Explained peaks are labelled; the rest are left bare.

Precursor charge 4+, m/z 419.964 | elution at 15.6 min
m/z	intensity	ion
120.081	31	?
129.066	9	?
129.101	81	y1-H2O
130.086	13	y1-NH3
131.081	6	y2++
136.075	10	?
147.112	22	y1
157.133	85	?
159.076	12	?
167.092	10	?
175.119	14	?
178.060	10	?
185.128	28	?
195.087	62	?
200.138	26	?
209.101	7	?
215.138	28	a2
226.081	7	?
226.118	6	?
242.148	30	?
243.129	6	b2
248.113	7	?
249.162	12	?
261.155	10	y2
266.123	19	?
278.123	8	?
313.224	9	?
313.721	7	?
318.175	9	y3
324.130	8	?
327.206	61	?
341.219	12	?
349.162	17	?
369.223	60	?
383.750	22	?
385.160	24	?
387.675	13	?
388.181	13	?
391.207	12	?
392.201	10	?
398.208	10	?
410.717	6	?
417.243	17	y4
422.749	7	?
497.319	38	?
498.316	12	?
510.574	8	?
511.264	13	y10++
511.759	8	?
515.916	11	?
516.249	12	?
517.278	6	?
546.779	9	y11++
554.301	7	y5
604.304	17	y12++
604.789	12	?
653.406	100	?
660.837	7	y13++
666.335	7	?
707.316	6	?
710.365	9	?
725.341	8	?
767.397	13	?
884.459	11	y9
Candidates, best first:
1) LENIDAHGTTAHVGNK | 0.90
Molecular formula: C70H113N23O25; Theoretical neutral mass: 1675.8278 Da; Matched intensity: 22%; Bond coverage: 11 of 15; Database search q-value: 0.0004

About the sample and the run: The analysed material came from Caenorhabditis elegans. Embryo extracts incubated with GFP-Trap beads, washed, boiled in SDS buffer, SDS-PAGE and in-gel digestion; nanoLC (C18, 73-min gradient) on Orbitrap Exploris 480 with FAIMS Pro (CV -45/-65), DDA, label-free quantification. Conditions of this sample: material: embryos; treatment: heat stress (26 °C); extract: GFP-Trap immunoprecipitation. Digestion of the proteins employed trypsin. Which instrument and fragmentation? Orbitrap Exploris 480 and HCD.